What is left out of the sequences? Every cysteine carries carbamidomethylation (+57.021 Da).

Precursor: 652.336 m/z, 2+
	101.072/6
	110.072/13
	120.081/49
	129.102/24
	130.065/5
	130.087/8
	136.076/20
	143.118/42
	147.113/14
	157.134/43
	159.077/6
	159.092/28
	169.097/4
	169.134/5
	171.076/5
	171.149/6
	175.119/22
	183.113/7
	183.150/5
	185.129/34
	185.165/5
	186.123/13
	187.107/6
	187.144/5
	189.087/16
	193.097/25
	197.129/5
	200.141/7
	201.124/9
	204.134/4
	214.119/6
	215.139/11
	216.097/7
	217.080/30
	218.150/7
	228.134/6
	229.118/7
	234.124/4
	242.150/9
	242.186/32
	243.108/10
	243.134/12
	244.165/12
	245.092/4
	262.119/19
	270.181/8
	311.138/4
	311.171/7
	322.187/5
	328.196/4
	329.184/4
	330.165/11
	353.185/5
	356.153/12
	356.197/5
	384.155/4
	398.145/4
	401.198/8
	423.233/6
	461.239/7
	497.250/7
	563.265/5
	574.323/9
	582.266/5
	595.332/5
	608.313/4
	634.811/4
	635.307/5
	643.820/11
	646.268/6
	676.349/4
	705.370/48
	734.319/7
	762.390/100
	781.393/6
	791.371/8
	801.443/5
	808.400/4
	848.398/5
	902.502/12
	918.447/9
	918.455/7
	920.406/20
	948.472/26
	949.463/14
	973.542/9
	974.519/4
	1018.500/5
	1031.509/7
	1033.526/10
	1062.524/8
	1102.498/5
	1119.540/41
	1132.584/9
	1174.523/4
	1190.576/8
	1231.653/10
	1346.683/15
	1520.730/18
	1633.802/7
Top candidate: IAGNWGPNATFR 90%
Formula: C59H86N18O16 | Calculated monoisotopic mass: 1302.6469 Da | Bonds covered: 10 of 11 | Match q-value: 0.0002 | Taxon: Verticillium dahliae | Measured neutral mass: 1302.657 Da | Stretches of unproven order: N8-A9
Annotation: y(7) 762.390, immonium F 120.081, y(6) 705.370, a(2) 157.134, y(10) 1119.540, b(2) 185.129, immonium W 159.092, y(8) 948.472, y(1) 175.119, precursor-NH3 2+ 643.820, AGN internal 243.108, b(3) 242.150, y(11) 1190.576, y(9) 1062.524, y(3) 423.233, y(2) 322.187, b(6)-NH3 582.266, b(4) 356.197, y(6) 2+ 353.185, y(10)-NH3 1102.498, y(5) 608.313, a(4) 328.196

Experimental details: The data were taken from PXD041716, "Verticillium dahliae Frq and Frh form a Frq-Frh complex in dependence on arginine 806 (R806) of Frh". organism=Verticillium dahliae JR2. The study tests whether the clock proteins Frq and Frh of the plant pathogenic fungus Verticillium dahliae form a complex, and whether this depends on arginine 806 of Frh. GFP pull-downs from strains expressing Frh-GFP or Frh(R806H)-GFP were compared with a wild-type control carrying free GFP, in three biological replicates. The proteins had been digested by trypsin. Measured on Q Exactive HF. The software merged each recognised isotope cluster into one peak at charge 1.